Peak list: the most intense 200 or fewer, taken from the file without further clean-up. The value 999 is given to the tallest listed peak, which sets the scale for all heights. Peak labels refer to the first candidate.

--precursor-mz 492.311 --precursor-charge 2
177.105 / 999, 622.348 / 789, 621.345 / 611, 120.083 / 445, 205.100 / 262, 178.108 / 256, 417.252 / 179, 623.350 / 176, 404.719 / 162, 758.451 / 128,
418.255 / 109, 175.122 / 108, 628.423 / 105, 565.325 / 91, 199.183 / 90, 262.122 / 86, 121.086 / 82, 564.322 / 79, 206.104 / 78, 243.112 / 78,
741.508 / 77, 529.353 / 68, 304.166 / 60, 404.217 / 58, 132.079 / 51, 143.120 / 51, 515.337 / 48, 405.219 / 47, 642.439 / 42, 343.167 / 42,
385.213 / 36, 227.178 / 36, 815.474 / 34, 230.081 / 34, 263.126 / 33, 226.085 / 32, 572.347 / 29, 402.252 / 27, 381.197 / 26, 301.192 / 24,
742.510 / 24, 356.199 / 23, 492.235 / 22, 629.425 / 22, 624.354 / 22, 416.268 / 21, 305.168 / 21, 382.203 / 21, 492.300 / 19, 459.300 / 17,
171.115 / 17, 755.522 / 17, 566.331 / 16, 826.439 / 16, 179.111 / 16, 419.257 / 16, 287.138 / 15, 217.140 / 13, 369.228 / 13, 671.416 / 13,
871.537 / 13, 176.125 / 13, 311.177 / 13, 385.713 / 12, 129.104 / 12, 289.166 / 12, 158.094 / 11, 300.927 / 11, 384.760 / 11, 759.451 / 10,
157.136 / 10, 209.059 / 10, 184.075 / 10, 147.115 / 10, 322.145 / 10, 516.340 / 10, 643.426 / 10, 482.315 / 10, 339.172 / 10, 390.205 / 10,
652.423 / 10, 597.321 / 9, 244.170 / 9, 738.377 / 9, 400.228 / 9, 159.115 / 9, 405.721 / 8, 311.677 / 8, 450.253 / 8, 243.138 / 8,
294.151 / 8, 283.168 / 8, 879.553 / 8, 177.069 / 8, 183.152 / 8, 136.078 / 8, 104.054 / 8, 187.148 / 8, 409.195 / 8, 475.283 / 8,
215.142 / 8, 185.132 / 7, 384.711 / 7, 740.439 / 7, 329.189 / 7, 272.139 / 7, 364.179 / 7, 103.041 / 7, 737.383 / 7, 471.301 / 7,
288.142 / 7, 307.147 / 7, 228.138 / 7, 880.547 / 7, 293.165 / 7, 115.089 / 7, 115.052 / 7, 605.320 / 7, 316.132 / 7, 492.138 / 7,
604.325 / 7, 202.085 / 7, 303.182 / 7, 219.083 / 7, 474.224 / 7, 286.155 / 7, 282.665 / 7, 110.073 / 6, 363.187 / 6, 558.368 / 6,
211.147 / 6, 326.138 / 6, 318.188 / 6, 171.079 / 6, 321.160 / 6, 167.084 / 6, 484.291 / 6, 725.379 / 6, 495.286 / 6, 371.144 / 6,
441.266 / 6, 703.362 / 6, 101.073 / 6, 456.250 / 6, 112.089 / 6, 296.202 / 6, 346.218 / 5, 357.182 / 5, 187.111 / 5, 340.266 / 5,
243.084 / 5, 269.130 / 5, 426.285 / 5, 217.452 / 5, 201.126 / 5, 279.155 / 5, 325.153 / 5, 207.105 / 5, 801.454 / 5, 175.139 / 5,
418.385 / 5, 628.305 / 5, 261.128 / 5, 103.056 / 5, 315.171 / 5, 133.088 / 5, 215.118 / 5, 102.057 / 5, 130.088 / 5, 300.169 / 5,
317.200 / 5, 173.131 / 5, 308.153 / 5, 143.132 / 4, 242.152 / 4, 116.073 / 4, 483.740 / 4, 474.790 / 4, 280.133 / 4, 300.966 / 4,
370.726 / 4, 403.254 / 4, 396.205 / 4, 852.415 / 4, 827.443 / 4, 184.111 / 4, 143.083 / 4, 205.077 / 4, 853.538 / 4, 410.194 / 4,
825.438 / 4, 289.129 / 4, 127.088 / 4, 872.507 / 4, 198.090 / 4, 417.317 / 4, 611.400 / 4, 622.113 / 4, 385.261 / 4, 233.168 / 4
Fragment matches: 175.122 [y1 +R] | 289.166 [y2 +N] | 402.252 [y3 +L] | 515.337 [y4 +L] | 628.423 [y5 +L] | 741.508 [y6 +I] | 243.112 [b2 +NQ] | 356.199 [b3 +I] | 158.094 [y1-NH3] | 272.139 [y2-NH3] | 611.400 [y5-NH3] | 226.085 [b2-NH3] | 339.172 [b3-NH3] | 215.118 [a2] | 101.073 [immonium Q] | 112.089 [immonium R-NH3] | 176.125 [y1 iso1] | 403.254 [y3 iso1] | 516.340 [y4 iso1] | 629.425 [y5 iso1] | 742.510 [y6 iso1]
Interpretation: NQILLLNR
Certainty: 0.90
Competing matches: -
PTMs: none | Molecular formula: C43H78N14O12 | Calculated mass: 982.5924 Da | Intensity explained: 9% | Backbone bonds with an ion: 6 of 7 | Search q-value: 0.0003 | From protein: 8-oxo-dGTP diphosphatase (BTBSAS_10069, A0A1D2LEI1) | Residues: 13-20 | Measured neutral mass: 982.607 Da
Probable second peptide in the scan: LLSVTGIGPK (2+, m/z 492.82): 147.115 [y1] | 227.178 [b2] | 244.170 [y2] | 301.192 [y3] | 471.301 [y5] | 572.347 [y6] | 671.416 [y7] | 758.451 [y8] | 871.537 [y9]

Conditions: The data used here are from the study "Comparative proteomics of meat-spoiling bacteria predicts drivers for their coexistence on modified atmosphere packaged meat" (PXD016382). Sample conditions: material: bacterial cells; medium: meat simulation medium; time: exponential growth phase. Digestion enzyme: trypsin. Fragmentation: HCD; instrument: Q Exactive HF-X.